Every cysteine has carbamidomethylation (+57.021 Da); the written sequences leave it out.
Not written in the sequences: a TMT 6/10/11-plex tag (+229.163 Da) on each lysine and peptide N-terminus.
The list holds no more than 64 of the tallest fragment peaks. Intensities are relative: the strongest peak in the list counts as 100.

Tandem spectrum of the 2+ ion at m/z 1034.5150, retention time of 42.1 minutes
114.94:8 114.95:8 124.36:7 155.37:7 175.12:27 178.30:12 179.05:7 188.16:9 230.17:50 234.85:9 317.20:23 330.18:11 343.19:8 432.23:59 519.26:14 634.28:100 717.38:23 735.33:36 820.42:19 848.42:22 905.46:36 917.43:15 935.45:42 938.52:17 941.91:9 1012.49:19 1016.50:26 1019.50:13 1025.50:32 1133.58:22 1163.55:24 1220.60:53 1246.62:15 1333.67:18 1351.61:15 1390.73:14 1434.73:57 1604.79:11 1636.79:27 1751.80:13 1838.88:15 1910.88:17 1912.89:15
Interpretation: SDSDTLSVETSPSSVATR
Confidence: secure, 99%
Lower-ranked matches: none
Monoisotopic mass: 2067.0171 Da; Precursor mass error: -0.8 ppm; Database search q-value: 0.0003; Protein: DNA (cytosine-5)-methyltransferase 1 (Dnmt1, P13864); Location: 140-157; Precursor neutral mass: 2067.015 Da
Annotation:
y1: 175.12
tag ion: 230.17
b1: 317.20
y3-NH3: 330.18
b2: 432.23
b3: 519.26
b4: 634.28
y7: 717.38
b5: 735.33
a6: 820.42
b6: 848.42
y9: 905.46
b7-H2O: 917.43
b7: 935.45
b8-H2O: 1016.50
prec-H2O^2+: 1025.50
y11: 1133.58
b9: 1163.55
y12: 1220.60
y13: 1333.67
b11: 1351.61
y14: 1434.73
y16: 1636.79
y17: 1751.80

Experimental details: The study covers Homo sapiens and Mus musculus. Recorded for this sample: method: TMT isobaric labelling, high pH reversed-phase fractionation, nanoLC-MS/MS DDA; fraction: fraction 3. The digesting enzyme was trypsin. Fragmentation mode: HCD.